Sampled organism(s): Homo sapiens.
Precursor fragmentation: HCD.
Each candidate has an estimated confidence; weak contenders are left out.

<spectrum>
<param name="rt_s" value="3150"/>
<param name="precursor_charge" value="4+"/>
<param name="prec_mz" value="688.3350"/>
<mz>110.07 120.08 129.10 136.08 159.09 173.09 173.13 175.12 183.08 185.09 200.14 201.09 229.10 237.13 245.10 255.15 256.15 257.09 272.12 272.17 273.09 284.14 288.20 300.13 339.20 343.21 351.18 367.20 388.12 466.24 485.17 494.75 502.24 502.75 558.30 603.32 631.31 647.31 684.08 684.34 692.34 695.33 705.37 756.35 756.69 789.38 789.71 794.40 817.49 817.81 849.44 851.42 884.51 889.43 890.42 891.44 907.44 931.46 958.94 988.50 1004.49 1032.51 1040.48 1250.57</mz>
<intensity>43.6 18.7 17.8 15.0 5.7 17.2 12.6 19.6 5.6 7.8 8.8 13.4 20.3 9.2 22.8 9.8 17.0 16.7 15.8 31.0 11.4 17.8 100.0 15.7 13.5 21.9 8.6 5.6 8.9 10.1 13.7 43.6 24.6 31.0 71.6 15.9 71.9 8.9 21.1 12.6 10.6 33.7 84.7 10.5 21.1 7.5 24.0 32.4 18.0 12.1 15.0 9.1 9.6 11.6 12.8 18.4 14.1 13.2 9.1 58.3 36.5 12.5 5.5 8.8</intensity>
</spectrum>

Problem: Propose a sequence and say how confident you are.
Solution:
* EAAIVHNVHSDDLVSMTHVYEDLR (almost certain)

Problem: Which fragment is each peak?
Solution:
288.20: y2
110.07: immonium H
695.33: y5
794.40: y6
684.08: prec-NH3++++
756.69: y19+++ M+1
175.12: y1
173.09: a2
603.32: b6-H2O
272.12: b3
136.08: immonium Y
201.09: b2
931.46: y7
890.42: y15++
684.34: prec-NH3++++ M+1
1032.51: y8
692.34: b13-H2O++
756.35: y19+++
466.24: y7++
958.94: y16++
1250.57: y10
351.18: internal VHN
789.38: y13++
367.20: b4-H2O
183.08: b2-H2O

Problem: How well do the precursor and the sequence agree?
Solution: The theoretical m/z is 688.3355, which gives an error of -0.8 ppm.